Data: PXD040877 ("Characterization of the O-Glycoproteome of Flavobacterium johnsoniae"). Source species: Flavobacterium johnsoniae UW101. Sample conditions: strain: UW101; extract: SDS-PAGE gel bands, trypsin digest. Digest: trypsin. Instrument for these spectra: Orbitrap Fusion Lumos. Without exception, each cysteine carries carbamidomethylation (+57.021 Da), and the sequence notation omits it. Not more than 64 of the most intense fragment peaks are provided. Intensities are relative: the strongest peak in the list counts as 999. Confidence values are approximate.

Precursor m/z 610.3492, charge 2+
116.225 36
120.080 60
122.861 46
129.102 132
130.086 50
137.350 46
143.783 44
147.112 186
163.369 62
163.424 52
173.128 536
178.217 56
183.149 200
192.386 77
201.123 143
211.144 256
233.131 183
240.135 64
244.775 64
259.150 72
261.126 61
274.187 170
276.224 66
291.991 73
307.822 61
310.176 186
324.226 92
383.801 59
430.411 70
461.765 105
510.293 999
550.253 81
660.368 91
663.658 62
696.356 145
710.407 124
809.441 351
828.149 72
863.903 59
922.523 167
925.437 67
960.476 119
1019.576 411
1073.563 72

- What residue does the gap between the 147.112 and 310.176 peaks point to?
  The match is tyrosine (Y): gap 163.064, residue mass 163.063.

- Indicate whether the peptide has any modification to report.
  No, there is none to report.

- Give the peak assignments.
  m/z 147.11: y1 +K
m/z 310.18: y2 +Y
m/z 696.36: y5 +KEE
m/z 809.44: y6 +I
m/z 922.52: y7 +L
m/z 461.77: y7^2+
m/z 1019.58: y8 +P
m/z 510.29: y8^2+
m/z 201.12: b2 +SL
m/z 129.10: y1-H2O
m/z 130.09: y1-NH3
m/z 550.25: y4-H2O
m/z 173.13: a2
m/z 183.15: internal-LP-CO
m/z 211.14: internal-LP
m/z 324.23: internal-LPL
m/z 710.41: internal-PLIKEE

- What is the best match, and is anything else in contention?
  SLPLIKEEYK
Conf.: high, 99%
Also possible: none close

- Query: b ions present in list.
  b2.

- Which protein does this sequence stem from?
  Fe-S metabolism associated SufE (Fjoh_1176, A5FKR7), residues 33 to 42.

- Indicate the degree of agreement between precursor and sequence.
  The error is -1.8 ppm, given a calculated m/z of 610.3503.

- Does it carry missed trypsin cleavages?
  missed=1; after K6.